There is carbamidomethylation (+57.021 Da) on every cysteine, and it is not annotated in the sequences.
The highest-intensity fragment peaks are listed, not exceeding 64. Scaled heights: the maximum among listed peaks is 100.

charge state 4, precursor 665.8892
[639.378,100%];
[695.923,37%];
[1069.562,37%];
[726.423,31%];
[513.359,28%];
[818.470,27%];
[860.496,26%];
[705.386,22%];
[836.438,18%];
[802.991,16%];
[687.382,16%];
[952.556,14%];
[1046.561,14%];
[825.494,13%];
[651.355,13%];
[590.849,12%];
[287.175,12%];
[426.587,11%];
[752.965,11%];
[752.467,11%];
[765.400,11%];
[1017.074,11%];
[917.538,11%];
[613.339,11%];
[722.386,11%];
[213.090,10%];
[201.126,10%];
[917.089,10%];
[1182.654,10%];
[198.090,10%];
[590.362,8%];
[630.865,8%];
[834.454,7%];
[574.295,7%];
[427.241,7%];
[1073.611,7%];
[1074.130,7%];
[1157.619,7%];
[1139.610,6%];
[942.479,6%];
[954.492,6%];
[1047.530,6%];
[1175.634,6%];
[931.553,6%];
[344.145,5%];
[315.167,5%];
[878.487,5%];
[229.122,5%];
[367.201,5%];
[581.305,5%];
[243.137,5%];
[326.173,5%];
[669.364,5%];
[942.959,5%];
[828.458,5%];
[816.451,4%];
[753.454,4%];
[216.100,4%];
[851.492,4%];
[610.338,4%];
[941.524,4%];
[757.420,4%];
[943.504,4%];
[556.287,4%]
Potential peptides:
1. ASGVSLLEALDTILPPTRPTDKPLR: 0.99
Formula: C118H202N32O37
Precursor error: +13.8 ppm
Cleavages seen: 13 of 24
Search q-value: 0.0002
Neutral mass: 2659.528 Da
Order not fixed by the main ion series: A1-G3, S5-L6, L7-E8, P16-T20, K22-R25
Peak labels:
  198.090 b3-18
  201.126 internal-SL
  216.100 b3
  229.122 internal-LD
  243.137 internal-LE
  287.175 a4
  315.167 b4
  426.587 y11^3+
  513.359 y4
  590.849 y10^2+
  630.865 y11-17^2+
  639.378 y11^2+
  695.923 y12^2+
  752.467 y13^2+
  752.965 y13^2+ iso1
  757.420 b8
  802.991 y14^2+
  828.458 b9
  851.492 y15-18^2+
  860.496 y15^2+
  941.524 b10
  952.556 y17^2+
  1017.074 b20^2+
  1073.611 y19^2+
  1139.610 b12-18
  1157.619 b12

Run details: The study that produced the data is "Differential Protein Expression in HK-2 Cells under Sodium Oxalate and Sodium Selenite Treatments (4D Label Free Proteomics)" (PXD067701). Organism: Homo sapiens. Sample conditions: strain: HK-2; material: cells. The proteins had been digested by trypsin. Measured on Q Exactive (HCD).